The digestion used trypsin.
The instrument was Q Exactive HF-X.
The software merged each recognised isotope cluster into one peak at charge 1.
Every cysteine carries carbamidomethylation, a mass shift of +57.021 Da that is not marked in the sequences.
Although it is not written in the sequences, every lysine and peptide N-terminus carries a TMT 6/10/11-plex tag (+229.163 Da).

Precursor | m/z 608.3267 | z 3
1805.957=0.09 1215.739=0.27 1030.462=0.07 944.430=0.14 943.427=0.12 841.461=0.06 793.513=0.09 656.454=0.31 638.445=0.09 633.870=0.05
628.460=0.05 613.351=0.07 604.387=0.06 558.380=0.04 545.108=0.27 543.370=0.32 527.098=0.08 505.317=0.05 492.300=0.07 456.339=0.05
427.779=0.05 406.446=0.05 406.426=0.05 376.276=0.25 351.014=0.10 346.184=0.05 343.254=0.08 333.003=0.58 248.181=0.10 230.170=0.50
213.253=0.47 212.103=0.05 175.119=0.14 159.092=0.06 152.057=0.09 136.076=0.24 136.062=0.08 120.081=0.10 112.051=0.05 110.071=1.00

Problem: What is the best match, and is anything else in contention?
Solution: LLSLHSPNSYYGSR
Estimated confidence: almost certain, 99%
Not ruled out: none close

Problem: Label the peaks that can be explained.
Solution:
110.071 → H immonium
136.076 → Y immonium
175.119 → y1
230.170 → tag ion
343.254 → b1
456.339 → b2
543.370 → b3
628.460 → a4
638.445 → b4-H2O
656.454 → b4
793.513 → b5
943.427 → y8
944.430 → y8 M+1
1030.462 → y9

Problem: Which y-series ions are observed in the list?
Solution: y1, y8 and y9.

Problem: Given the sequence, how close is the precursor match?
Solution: We calculate m/z 608.3265, so the error is +0.3 ppm.